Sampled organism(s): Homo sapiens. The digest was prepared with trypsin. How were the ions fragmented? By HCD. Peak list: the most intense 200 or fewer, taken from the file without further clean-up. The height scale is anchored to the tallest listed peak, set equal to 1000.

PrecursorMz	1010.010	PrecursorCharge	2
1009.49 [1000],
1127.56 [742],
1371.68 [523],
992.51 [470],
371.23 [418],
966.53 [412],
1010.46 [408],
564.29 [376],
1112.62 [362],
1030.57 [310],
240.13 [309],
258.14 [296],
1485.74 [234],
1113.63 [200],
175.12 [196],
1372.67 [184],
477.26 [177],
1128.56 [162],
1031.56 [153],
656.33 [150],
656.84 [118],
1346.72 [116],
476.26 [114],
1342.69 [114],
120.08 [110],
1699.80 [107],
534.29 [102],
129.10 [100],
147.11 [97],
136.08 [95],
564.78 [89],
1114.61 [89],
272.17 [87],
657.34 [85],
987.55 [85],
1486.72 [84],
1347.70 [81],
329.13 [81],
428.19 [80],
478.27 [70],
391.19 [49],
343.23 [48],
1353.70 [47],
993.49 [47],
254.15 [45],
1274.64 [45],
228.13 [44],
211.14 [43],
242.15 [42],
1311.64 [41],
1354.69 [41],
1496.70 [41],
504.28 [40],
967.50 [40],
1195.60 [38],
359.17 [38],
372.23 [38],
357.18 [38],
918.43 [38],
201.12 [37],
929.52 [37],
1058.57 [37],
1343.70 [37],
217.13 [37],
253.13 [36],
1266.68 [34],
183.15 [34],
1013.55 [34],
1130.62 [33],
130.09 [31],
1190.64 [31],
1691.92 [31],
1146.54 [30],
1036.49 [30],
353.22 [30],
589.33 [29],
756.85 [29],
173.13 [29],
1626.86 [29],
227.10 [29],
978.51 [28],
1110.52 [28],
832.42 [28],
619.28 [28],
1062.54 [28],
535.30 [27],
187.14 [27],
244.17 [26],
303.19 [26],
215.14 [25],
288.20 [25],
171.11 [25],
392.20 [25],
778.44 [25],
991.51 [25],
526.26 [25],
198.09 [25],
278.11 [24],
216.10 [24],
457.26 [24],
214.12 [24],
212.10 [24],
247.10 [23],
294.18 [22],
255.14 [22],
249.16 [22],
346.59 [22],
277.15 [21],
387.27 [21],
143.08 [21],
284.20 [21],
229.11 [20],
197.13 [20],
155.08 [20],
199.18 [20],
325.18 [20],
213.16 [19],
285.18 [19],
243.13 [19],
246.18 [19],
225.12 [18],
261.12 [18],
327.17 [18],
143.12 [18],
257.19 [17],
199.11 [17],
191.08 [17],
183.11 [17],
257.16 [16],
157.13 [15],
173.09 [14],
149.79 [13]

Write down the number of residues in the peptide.
17 residues.

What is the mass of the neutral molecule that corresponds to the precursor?
Neutral mass = 2 × (m/z − 1.00728) = 2018.005 Da.

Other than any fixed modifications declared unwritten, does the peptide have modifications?
Yes. Modification list: carbamylation on the N-terminus.

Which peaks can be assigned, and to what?
1127.56 y10; 1371.68 y12; 371.23 b3; 564.29 y10++; 240.13 b2-H2O; 258.14 b2; 1485.74 y13; 175.12 y1; 1372.67 y12 13C; 1128.56 y10 13C; 120.08 imm(F); 534.29 b4; 136.08 imm(Y); 564.78 y10++ 13C; 391.19 int. LYN; 343.23 a3; 1353.70 y12-H2O; 1274.64 y11; 504.28 int. LLYN; 372.23 b3 13C; 353.22 b3-H2O; 589.33 y5; 832.42 y7; 535.30 b4 13C; 288.20 y2; 171.11 int. PT-CO; 392.20 int. LYN 13C; 278.11 int. YN; 212.10 int. NP; 249.16 int. LY-CO; 277.15 int. LY; 387.27 y3; 213.16 int. VI; 199.11 int. PT

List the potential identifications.
(+43.01)-TLLYNPFPPTNESDVIR
Probability correct: 0.99

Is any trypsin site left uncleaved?
Missed cleavages: none.

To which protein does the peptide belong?
U3 small nucleolar RNA-associated protein 4 homolog (UTP4, Q969X6), residues 618 to 634.